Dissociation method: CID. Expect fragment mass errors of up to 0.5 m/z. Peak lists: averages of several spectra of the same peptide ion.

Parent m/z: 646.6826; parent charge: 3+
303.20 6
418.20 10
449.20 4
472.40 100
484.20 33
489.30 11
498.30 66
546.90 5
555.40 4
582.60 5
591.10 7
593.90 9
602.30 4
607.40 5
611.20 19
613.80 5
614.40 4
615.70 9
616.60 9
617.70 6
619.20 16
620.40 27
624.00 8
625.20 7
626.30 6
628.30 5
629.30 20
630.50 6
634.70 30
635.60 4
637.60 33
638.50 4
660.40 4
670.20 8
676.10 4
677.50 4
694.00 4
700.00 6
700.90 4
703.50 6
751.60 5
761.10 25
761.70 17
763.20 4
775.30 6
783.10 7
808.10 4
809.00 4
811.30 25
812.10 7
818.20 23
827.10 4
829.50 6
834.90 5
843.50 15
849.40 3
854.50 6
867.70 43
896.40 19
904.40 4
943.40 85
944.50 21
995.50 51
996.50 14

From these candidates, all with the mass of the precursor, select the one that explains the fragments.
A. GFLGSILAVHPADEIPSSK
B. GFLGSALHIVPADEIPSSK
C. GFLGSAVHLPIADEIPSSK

Answer: B
Tally of matched b and y ions: 15 for A, 17 for B and 11 for C.

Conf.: almost certain
Peak identities: 303.20 y3-H2O, 418.20 y4, 472.40 y9++, 489.30 b10-H2O++, 498.30 b10++, 546.90 b11++, 628.30 b7-H2O, 660.40 y6, 703.50 y13++, 761.10 b15++, 775.30 y7, 811.30 y16++, 867.70 y17++, 896.40 b9 or b18++, 943.40 y9, 944.50 y9 M+1, 995.50 b10, 996.50 b10 M+1